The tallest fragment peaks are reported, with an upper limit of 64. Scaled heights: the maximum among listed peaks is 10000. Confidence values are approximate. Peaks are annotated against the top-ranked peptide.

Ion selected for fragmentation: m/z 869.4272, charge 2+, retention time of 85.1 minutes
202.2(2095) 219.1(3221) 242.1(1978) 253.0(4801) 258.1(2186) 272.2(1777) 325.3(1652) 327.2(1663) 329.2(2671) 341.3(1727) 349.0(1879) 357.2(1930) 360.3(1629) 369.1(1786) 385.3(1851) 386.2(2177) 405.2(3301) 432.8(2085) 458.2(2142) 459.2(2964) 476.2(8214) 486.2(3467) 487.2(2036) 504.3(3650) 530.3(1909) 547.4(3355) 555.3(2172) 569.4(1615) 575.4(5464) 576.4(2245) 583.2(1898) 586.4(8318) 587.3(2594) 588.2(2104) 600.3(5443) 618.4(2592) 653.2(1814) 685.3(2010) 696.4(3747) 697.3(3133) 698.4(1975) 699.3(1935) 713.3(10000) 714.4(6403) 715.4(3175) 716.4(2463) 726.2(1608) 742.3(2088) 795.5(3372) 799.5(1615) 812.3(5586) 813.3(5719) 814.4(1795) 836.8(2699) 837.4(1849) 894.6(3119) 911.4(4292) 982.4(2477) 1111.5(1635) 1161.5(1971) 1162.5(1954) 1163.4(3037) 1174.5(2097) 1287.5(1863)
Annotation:
* 253.0 = y2 +AY
* 1163.4 = y10
* 219.1 = b2 +AF
* 405.2 = b4 +AD
* 476.2 = b5 +A
* 575.4 = b6 +V
* 1174.5 = b11
* 1287.5 = b12 +I
* 272.2 = b3-H2O
* 458.2 = b5-H2O
* 576.4 = b6 M+1
Top candidate: AFADAVPSWDNIVVAY
Estimated probability: 0.90
Molecular formula: C82H116N18O24; Calculated mass: 1736.8410 Da; Source protein: Triosephosphate isomerase, chloroplastic (TIM, Q9SKP6); Location: 209-224; Measured neutral mass: 1736.840 Da; Peptide ends: one end was not made by the enzyme; Order not fixed by the main ion series: A1-F2, A3-D4, P7-N11, A15-Y16

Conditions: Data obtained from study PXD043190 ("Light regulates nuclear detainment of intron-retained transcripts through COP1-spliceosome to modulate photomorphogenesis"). The material is from Arabidopsis thaliana. Recorded for this sample: genotype: DCS6 overexpression (YFP tag); treatment: immunoprecipitation bait DCS6 (YFP tag). For digestion, trypsin was used. Instrument used: Orbitrap Fusion. Fragmentation used: HCD. Fragment tolerance: 0.5 m/z.